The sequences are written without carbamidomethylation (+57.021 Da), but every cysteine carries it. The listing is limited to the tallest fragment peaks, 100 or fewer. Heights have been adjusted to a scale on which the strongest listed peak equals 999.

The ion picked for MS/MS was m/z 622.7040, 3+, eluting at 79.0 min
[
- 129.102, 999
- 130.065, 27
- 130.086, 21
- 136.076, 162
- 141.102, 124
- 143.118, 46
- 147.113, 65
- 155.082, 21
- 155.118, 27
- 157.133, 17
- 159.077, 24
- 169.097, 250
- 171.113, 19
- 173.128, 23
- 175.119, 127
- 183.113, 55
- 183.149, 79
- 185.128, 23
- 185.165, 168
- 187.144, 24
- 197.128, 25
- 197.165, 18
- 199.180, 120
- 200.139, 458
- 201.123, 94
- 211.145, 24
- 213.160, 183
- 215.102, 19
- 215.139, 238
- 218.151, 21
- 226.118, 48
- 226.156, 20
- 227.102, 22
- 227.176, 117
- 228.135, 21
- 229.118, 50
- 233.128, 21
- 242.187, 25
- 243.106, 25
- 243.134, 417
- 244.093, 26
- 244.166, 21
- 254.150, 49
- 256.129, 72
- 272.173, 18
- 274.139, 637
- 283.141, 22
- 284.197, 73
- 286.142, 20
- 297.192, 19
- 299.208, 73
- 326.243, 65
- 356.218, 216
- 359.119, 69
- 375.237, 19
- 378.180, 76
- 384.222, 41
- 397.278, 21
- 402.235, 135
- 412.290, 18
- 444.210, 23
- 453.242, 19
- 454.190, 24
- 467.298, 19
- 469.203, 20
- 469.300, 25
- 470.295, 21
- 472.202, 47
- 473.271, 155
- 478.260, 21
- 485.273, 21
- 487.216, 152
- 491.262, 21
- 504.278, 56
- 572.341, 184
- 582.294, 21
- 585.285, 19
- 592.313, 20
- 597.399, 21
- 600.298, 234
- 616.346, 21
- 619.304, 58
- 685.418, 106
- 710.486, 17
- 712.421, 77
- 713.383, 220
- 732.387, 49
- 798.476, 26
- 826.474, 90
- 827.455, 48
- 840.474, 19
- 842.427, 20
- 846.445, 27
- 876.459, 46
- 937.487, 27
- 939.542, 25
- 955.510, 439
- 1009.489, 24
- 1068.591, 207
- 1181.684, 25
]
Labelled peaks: 274.14 = y3 +PAS, 402.24 = y4 +K, 473.27 = y5 +A, 572.34 = y6 +V, 685.42 = y7 +L, 243.13 = b2 +LE, 356.22 = b3 +I, 469.30 = b4 +L, 597.40 = b5 +K, 299.21 = b5^2+, 712.42 = b6 +D, 840.47 = b8 +GA, 955.51 = b9 +D, 478.26 = b9^2+, 1068.59 = b10 +I, 1181.68 = b11 +L, 159.08 = y2-H2O, 256.13 = y3-H2O, 384.22 = y4-H2O, 228.14 = y5-H2O^2+, 937.49 = b9-H2O, 215.14 = a2, 244.09 = internal DGA, 284.20 = internal LVA, 297.19 = internal AKP, 326.24 = internal LLV, 359.12 = internal DGAD, 397.28 = internal LLVA, 412.29 = internal LVAK, 470.30 = internal ILKD
Best hit: LEILKDGADILLVAKPAS (0.99)
Elemental formula: C85H148N20O26 | Precursor error: +1.5 ppm | Backbone bonds with an ion: 13 of 17 | Precursor neutral mass: 1865.090 Da | Order not shown by the fragments: L1-E2, G7-A8, P16-S18

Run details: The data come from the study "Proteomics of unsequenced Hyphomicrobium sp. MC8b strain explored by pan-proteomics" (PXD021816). The origin of the sample is Hyphomicrobium sp. MC8b. Sample details: strain: MC8b; material: cells; medium: mineral minimal medium; time: exponential phase; genome: PRJEB40967. enzyme=trypsin. Instrument | Q Exactive HF.